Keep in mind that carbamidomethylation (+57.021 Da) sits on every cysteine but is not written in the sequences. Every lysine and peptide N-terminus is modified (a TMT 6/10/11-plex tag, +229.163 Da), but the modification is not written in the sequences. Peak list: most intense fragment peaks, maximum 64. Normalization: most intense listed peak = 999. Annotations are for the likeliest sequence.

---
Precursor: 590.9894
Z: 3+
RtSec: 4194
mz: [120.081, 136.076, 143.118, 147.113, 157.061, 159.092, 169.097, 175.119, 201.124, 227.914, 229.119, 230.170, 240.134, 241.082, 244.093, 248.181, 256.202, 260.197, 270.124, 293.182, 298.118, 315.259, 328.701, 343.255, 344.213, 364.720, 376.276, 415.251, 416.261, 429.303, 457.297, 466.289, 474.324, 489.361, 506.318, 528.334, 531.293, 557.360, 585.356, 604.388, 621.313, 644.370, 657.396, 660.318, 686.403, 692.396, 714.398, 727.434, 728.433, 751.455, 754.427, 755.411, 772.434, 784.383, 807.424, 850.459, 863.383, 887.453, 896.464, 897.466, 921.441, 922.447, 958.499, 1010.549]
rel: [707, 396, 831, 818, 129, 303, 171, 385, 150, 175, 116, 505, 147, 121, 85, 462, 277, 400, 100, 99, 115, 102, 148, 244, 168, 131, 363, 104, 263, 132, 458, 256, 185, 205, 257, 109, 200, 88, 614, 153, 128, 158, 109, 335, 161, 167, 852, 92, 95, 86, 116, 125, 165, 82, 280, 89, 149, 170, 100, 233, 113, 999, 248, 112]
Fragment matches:
175.119	y1
416.261	y3
531.293	y4
644.370	y5
772.434	y6
887.453	y7
958.499	y8
344.213	b2
457.297	b3
585.356	b4
714.398	b5
754.427	y6-H2O
755.411	y6-NH3
429.303	a3
557.360	a4
686.403	a5
230.170	cleaved tag
Sequence: GGLQEVADQLDLQR - high, 99%
Mods: only the fixed ones; Monoisotopic mass: 1769.9475 Da; Mass error: -0.6 ppm; Cleavages seen: 11 of 13; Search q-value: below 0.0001; Protein's organism: Homo sapiens; Order not shown by the fragments: G1-G2, L12-Q13

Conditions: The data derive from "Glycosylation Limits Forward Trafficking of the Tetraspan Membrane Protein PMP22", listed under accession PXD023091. Taxonomy: Homo sapiens. Conditions of this sample: strain: HEK293; material: cell lysate; treatment: anti-myc co-immunoprecipitation (PMP22 bait); extract: anti-myc immunoprecipitate; method: TMT 6-plex, MudPIT LC-MS/MS. The proteins were cleaved with trypsin. The data were collected using HCD fragmentation.